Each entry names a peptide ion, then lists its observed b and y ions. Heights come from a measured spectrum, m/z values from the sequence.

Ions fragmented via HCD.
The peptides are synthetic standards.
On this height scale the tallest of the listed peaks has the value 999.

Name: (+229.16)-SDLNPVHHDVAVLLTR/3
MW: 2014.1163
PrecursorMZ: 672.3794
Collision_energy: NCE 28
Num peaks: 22
175.119 160 y1
389.251 70 y3
432.229 190 b2
496.772 440 b7 2+
502.335 90 y4
512.301 500 y9 2+
545.313 110 b3
565.301 210 b8 2+
580.830 569 y10 2+
622.815 410 b9 2+
659.356 999 b4
678.891 140 y12 2+
707.867 110 b11 2+
756.409 60 b5
757.402 180 b12 2+
771.509 330 y7
792.454 100 y14 2+
855.477 849 b6
886.536 559 y8
992.536 300 b7
1023.595 509 y9
1160.653 210 y10

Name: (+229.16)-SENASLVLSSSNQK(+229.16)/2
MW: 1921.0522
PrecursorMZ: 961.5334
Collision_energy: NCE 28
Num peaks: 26
317.202 150 b1
376.276 450 y1
446.245 360 b2
504.334 200 y2
560.288 280 b3
618.377 150 y3
631.325 440 b4
705.409 240 y4
718.357 370 b5
792.441 390 y5
803.436 120 y13 2+
831.441 649 b6
879.473 829 y6
930.509 999 b7
992.557 849 y7
1043.593 569 b8
1091.626 460 y8
1130.625 200 b9
1204.710 220 y9
1291.742 260 y10
1304.690 40 b11
1362.779 140 y11
1418.732 80 b12
1476.822 160 y12
1546.791 90 b13
1605.865 40 y13

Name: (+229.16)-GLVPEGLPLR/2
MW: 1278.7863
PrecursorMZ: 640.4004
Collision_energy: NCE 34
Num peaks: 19
175.119 629 y1
287.192 200 b1
288.203 20 y2
385.256 180 y3
391.232 20 y7 2+
400.276 609 b2
498.340 70 y4
499.344 999 b3
555.361 480 y5
596.397 10 b4
684.404 20 y6
725.440 200 b5
781.457 519 y7
782.461 340 b6
880.525 110 y8
895.545 270 b7
992.598 10 b8
993.609 50 y9
1105.682 70 b9

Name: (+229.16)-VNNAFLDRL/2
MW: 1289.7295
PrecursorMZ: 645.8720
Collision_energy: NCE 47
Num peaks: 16
132.102 40 y1
288.203 919 y2
329.239 430 b1
332.195 30 y5 2+
403.230 130 y3
443.282 430 b2
516.314 40 y4
557.324 999 b3
628.362 819 b4
663.382 50 y5
734.420 60 y6
775.430 280 b5
848.462 30 y7
888.514 40 b6
962.505 70 y8
1003.541 110 b7

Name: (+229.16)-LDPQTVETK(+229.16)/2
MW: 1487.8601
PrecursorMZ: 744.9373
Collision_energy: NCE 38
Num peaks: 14
343.254 190 b1
376.276 150 y1
458.281 999 b2
477.323 180 y2
606.366 130 y3
683.393 40 b4
705.434 60 y4
784.440 40 b5
806.482 70 y5
883.509 20 b6
934.541 10 y6
1012.551 30 b7
1031.593 230 y7
1146.620 20 y8

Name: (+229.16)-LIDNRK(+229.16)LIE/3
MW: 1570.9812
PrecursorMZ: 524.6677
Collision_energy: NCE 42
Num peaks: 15
148.060 40 y1
261.145 40 y2
343.254 360 b1
421.258 50 b5 2+
444.297 40 y5 2+
456.338 240 b2
501.319 999 y6 2+
558.832 20 y7 2+
571.365 999 b3
615.374 60 y8 2+
685.408 50 b4
731.486 60 y4
841.509 50 b5
1001.630 10 y6
1116.657 10 y7

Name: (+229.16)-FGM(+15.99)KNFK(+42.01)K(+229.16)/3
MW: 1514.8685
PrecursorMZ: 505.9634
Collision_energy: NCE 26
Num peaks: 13
273.694 90 y2 2+
347.228 200 y3 2+
355.199 160 b4 2+
376.276 899 y1
412.220 150 b5 2+
485.755 180 b6 2+
546.381 999 y2
570.807 100 b7 2+
693.450 200 y3
709.390 60 b4
807.493 80 y4
823.433 60 b5
970.502 30 b6

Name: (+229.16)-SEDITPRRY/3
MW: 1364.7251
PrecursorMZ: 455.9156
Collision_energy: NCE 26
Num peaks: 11
296.172 30 y4 2+
338.182 20 y2
346.696 10 y5 2+
403.238 999 y6 2+
446.245 80 b2
460.751 60 y7 2+
525.272 10 y8 2+
561.272 989 b3
591.336 10 y4
674.356 110 b4
775.404 20 b5

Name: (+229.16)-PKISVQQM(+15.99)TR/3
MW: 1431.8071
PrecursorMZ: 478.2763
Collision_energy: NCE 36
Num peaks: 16
175.119 310 y1
228.163 90 b2 2+
276.167 90 y2
284.705 160 b3 2+
328.221 250 b4 2+
340.163 40 y5 2+
423.202 90 y3
455.318 999 b2
551.261 250 y4
568.402 120 b3
655.434 150 b4
679.319 400 y5
754.502 40 b5
778.388 170 y6
865.420 210 y7
978.504 20 y8